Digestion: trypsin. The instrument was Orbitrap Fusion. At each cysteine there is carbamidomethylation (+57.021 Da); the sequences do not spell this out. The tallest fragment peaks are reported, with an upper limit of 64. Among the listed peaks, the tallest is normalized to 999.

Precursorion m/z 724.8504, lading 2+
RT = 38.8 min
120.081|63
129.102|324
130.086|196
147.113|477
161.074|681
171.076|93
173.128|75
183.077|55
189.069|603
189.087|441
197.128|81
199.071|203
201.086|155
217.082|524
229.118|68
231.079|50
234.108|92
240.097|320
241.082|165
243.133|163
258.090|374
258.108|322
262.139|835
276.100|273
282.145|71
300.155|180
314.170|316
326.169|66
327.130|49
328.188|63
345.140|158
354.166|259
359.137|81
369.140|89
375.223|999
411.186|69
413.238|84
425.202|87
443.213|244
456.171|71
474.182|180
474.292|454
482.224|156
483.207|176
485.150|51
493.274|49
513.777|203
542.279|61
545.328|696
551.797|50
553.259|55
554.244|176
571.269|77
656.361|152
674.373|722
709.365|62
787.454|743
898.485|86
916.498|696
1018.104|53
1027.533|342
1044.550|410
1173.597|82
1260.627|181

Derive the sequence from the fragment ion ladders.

Given a precursor m/z of 724.8504 and a charge of 2+, the neutral mass equals 1447.686 Da.

y series from the C-terminal end, starting value H2O + H+ (19.018):
y1 147.113: +128.095 = K
y2 262.139: +115.026 = D
y3 375.223: +113.084 = L/I
y4 474.292: +99.069 = V
y5 545.328: +71.036 = A
y6 674.373: +129.045 = E
y7 787.454: +113.081 = L/I
y8 916.498: +129.044 = E
y9 1044.550: +128.052 = Q
y10 1173.597: +129.047 = E
y11 1260.627: +87.030 = S
Difference between MH+ and the last y ion: 188.07 = a gap consistent with G + M, or S + T

b series, N-terminal end first, starting from the mass of a proton (1.007):
b2 189.069: +188.062 = a gap consistent with G + M, or S + T
b3 276.100: +87.031 = S

Combined: [gap 188.062]SEQELEAVLDK. These steps give only the mass of each gap. I and L are not distinguished.

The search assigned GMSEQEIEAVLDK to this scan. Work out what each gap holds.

GM accounts for the 188.062 gap (calc. 188.062).
The whole peptide comes to 1447.686 Da, against 1447.686 measured.

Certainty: almost certain
Peak identities:
y1-H2O	129.10
y1-NH3	130.09
y1	147.11
a2	161.07
int(EA-H2O)	183.08
b2	189.07
int(SE-CO)	189.09
int(SE-H2O)	199.07
int(EA)	201.09
int(SE)	217.08
int(LD)	229.12
int(EQ-H2O)	240.10
int(EI)	243.13
b3-H2O	258.09
int(EQ)	258.11
y2	262.14
b3	276.10
int(EAV-H2O)	282.15
int(EAV)	300.16
int(IEA)	314.17
int(SEQ-H2O)	327.13
int(VLD)	328.19
int(SEQ)	345.14
y3	375.22
int(IEAV)	413.24
int(EIEA)	443.21
int(SEQE)	474.18
y4	474.29
y9-H2O 2+	513.78
y5	545.33
y6-H2O	656.36
y6	674.37
y7	787.45
y8-H2O	898.49
y8	916.50
y9-NH3	1027.53
y9	1044.55
y10	1173.60
y11	1260.63